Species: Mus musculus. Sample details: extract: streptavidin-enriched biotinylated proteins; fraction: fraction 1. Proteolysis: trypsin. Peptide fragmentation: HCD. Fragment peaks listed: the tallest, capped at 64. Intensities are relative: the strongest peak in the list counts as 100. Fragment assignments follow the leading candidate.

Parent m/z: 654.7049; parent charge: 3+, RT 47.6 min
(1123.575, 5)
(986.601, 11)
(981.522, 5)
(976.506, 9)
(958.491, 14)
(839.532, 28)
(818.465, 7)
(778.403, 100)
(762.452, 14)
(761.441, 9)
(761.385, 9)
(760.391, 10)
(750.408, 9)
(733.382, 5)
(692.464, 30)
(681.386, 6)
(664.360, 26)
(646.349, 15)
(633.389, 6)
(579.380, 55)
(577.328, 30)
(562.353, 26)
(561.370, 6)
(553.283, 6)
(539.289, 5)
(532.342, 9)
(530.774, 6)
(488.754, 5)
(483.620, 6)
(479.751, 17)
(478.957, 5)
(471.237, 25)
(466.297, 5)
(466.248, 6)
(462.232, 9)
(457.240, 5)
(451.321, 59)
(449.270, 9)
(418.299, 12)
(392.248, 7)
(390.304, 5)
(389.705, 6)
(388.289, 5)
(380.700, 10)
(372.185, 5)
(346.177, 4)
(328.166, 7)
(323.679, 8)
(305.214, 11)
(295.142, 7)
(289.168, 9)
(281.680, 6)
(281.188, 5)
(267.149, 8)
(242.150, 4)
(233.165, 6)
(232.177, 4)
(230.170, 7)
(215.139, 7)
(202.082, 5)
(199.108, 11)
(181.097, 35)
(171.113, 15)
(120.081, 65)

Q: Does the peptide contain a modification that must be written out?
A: Yes, this peptide has a TMTpro tag on the N-terminus and a TMTpro tag on K12.

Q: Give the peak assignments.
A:
ion	m/z
y1 +K(tmtpro)	451.321
y2 +Q	579.380
y3 +L	692.464
y4 +F	839.532
y5 +F	986.601
b1 +(tmtpro)-S	392.248
b2 +G	449.270
b3 +Q	577.328
b4 +S	664.360
b5 +N	778.403
b7 +PT	976.506
b8 +F	1123.575
y2-H2O	561.370
y2-NH3	562.353
y2-NH3++	281.680
b4-H2O	646.349
b5-H2O	760.391
b7-H2O	958.491
a5	750.408
int PT-CO	171.113
int PT-H2O	181.097
int PT	199.108
int SN	202.082
int LQ	242.150
int FF-CO	267.149
int FF	295.142
int PTF-H2O	328.166
int PTF	346.177
F immonium	120.081
whole tag	305.214

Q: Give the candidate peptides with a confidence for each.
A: {"(tmtpro)-SGQSNPTFFLQK(tmtpro)": "99%"}